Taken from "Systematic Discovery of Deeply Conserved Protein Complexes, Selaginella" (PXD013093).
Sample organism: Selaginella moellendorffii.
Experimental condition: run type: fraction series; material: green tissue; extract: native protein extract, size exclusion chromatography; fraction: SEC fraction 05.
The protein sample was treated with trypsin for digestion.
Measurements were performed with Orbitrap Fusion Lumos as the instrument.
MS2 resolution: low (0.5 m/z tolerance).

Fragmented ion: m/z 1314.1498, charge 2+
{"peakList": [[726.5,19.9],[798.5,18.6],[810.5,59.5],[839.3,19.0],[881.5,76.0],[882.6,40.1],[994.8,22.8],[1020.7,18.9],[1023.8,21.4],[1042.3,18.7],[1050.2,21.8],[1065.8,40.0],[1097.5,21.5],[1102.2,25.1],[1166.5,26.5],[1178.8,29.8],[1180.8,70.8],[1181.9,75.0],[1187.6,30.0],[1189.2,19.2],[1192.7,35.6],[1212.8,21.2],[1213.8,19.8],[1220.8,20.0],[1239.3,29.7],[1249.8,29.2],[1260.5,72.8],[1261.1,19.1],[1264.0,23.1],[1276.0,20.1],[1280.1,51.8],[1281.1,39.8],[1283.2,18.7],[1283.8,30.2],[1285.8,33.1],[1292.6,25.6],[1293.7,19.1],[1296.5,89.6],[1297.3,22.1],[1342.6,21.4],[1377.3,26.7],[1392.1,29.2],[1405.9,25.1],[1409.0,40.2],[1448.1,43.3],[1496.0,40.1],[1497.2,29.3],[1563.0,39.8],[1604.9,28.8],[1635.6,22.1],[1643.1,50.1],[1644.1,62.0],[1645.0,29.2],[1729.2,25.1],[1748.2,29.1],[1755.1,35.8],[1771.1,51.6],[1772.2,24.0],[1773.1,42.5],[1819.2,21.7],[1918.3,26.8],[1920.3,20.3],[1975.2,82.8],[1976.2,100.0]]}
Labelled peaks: 1976.2 [y17 isotope] | 1975.2 [y17] | 881.5 [y7] | 1180.8 [y10] | 1644.1 [y14 isotope] | 810.5 [y6] | 1280.1 [y11] | 1771.1 [y15] | 1643.1 [y14] | 1448.1 [b13] | 1409.0 [y12] | 882.6 [y7 isotope] | 1496.0 [y13] | 1065.8 [y9] | 1281.1 [y11 isotope] | 1563.0 [b14] | 1918.3 [y16] | 1729.2 [b16-H2O] | 1772.2 [y15 isotope] | 994.8 [y8]
Best candidate: ALLNQLGFQFSEVDALAEEFEEK
Chance of being right: 99%
Other candidates: nothing close
Calculated monoisotopic mass: 2626.2803 Da
Error: +1.8 ppm
Explained intensity: 44%
Bonds covered: 12 of 22
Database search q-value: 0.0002
Stretches of unproven order: A1-L6, E18-K23